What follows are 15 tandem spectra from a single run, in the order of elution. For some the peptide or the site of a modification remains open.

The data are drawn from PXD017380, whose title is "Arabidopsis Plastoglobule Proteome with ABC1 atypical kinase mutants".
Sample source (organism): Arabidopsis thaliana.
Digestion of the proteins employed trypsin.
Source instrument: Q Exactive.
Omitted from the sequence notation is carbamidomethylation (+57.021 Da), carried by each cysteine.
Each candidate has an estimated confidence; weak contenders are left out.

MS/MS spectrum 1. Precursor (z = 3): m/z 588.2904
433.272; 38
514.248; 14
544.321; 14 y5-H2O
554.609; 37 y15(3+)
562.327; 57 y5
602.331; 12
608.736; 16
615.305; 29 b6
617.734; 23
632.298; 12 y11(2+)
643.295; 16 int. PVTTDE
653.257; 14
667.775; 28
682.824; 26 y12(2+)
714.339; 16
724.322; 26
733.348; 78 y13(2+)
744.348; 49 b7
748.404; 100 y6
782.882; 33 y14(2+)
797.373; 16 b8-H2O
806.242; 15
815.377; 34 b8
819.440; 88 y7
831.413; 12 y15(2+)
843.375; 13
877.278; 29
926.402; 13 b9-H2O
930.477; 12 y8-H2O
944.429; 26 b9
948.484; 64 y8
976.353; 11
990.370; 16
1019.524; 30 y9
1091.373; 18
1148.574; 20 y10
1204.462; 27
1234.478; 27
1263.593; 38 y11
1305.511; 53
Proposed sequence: TPVTTDEAEAWESAKK - secure

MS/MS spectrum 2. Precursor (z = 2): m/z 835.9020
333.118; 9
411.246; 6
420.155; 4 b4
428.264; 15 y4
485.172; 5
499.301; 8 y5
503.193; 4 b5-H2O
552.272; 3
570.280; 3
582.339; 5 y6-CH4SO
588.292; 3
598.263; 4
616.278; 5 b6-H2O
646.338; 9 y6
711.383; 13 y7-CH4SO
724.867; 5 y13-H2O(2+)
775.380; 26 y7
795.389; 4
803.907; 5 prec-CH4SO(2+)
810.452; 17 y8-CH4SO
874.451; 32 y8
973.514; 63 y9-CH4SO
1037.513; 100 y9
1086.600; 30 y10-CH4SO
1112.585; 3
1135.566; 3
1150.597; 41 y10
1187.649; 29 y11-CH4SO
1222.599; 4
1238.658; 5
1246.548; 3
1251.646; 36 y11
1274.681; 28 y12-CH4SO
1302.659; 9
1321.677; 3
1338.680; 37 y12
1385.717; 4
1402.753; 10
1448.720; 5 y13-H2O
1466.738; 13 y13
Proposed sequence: GM[+15.9949]QSTIYVEM[+15.9949]APGVR - secure

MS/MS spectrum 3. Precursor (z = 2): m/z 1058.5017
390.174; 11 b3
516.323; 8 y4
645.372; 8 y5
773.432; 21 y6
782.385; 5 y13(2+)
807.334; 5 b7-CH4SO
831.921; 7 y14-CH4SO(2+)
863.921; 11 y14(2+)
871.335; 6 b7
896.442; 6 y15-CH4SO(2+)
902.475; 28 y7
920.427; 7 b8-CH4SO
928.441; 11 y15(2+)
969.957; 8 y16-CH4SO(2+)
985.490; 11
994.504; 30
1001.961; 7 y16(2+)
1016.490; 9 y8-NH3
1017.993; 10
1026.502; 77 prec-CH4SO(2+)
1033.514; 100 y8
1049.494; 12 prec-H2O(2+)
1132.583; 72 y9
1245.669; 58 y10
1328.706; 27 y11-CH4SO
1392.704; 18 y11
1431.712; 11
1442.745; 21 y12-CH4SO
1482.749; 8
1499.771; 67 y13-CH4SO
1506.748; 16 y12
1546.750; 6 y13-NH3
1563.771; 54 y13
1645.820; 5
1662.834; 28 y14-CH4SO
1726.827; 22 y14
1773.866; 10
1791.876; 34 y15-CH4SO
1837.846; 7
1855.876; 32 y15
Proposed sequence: LM[+15.9949]EYGNM[+15.9949]LVMEQENVKR - secure

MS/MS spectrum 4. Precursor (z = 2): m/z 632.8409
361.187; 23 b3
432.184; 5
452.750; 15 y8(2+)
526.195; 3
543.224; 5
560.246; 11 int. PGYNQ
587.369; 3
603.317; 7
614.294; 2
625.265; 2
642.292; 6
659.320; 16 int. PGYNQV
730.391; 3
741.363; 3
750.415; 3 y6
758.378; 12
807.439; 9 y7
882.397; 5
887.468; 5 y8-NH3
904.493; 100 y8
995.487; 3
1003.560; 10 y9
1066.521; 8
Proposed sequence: NFVPGYNQVVK - probable

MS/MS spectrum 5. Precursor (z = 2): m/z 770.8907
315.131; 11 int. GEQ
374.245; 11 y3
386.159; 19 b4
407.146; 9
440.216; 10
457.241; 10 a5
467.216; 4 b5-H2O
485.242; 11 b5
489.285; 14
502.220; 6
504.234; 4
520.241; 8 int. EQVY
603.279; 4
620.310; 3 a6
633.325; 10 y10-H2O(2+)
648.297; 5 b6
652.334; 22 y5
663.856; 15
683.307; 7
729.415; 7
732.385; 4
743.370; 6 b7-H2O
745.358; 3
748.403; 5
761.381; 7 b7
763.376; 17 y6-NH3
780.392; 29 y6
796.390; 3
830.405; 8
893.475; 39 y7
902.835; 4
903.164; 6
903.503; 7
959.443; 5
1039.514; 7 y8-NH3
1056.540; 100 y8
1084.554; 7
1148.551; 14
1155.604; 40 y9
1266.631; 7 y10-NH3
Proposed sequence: AGEQVYIQYDLNK - secure

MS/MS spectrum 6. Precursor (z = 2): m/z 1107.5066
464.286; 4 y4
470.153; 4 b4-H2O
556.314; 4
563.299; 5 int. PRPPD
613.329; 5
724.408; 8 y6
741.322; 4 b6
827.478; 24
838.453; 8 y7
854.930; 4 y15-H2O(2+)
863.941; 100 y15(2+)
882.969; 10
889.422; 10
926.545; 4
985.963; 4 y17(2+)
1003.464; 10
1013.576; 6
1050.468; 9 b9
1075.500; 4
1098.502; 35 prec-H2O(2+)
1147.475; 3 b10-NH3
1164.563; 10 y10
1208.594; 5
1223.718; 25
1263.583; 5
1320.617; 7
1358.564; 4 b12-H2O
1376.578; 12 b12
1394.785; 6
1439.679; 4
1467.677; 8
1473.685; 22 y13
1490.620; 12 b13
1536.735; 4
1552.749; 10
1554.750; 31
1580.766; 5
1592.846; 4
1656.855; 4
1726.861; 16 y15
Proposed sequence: QDEDPRPPDNPDNPYGFLK - probable

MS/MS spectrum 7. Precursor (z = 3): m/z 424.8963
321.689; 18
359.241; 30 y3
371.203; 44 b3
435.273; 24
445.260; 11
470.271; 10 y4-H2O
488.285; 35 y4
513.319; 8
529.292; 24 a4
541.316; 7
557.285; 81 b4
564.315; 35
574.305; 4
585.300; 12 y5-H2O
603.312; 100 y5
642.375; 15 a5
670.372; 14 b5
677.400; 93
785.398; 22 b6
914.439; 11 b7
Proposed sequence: VRDWIDEIAR - secure

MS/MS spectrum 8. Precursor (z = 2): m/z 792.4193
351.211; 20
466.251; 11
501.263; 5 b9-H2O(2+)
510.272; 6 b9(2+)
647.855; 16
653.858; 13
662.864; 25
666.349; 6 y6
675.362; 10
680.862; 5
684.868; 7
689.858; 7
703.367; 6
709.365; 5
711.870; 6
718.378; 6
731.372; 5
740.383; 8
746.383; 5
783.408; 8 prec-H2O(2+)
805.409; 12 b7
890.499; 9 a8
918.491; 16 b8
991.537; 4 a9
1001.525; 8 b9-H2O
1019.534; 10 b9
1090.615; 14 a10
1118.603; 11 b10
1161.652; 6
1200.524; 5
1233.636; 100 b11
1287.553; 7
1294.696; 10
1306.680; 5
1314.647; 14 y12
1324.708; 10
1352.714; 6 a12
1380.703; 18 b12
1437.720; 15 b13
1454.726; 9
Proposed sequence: LRPYSGMITVDFGK - secure

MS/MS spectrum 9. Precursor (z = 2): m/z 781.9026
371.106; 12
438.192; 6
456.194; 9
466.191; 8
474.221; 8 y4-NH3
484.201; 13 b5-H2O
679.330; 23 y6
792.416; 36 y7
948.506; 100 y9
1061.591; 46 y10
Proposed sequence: EDGSLIGVLSTEQSK - probable

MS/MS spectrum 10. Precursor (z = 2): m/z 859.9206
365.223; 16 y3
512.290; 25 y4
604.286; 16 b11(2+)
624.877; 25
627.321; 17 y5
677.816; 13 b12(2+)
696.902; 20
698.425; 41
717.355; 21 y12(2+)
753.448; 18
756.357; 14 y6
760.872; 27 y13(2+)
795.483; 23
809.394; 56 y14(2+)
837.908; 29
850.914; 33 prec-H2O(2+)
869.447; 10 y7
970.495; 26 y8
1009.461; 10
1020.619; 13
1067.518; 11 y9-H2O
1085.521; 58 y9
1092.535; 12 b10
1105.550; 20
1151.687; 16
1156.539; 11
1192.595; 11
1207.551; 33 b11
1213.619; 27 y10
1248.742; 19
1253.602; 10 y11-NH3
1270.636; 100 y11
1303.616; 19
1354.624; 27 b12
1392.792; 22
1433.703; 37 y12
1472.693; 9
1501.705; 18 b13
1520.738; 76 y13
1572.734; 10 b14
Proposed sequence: TPSYGKDTLEDFFAK - secure

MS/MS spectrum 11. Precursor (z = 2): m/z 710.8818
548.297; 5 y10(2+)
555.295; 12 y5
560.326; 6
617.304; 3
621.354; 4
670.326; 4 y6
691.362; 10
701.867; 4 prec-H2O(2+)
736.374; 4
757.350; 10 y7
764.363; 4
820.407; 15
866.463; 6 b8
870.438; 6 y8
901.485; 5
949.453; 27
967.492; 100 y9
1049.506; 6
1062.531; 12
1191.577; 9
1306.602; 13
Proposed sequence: [-17.0265]-QTLKPLSDFGFGK - secure
Probably mixed in: IDELEEMLTGNR (2+, m/z 710.35): y6 691.36, y9 1062.53, y10 1191.58, y11 1306.60

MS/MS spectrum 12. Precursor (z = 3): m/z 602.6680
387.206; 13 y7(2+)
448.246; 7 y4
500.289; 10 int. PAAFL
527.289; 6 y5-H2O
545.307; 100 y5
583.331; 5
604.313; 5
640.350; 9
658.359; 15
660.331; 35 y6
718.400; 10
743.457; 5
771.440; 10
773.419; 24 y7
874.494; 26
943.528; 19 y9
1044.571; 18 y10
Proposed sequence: YVPAAFLTGLLDPVSSR - probable

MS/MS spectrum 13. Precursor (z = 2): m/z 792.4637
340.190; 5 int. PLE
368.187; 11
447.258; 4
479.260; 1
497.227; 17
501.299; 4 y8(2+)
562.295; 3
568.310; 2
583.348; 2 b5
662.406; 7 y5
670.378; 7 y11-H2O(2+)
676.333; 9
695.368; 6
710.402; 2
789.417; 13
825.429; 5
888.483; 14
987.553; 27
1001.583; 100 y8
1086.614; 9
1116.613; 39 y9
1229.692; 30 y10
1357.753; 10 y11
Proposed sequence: ILQLDPLELNIFR - probable

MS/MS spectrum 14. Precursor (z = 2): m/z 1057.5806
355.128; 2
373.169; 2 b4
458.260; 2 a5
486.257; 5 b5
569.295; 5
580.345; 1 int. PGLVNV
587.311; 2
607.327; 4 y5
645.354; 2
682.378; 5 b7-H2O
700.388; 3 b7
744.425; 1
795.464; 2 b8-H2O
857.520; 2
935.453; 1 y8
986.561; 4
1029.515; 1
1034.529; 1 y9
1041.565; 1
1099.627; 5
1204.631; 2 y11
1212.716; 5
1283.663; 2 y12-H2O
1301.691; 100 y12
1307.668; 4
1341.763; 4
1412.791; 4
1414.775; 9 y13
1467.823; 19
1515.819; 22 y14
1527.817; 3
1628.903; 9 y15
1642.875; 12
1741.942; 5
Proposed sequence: GISDIITIPGLVNVDFADVR - probable
Probably mixed in: EDQVDDAELLELVELEVR (2+, m/z 1057.53): y5 645.35, y6 744.43, y10 1212.72, y11 1341.76

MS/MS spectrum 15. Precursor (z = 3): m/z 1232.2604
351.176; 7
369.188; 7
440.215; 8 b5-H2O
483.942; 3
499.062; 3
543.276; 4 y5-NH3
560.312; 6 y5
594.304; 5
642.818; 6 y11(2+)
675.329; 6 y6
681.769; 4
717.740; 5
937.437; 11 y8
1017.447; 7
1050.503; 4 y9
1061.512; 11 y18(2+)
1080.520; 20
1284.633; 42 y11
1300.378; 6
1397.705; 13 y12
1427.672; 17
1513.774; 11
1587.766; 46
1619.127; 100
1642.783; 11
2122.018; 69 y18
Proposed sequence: EVASAPSTVNM[+15.9949]EELVGFLYEDLPHLFDDQGIDK - uncertain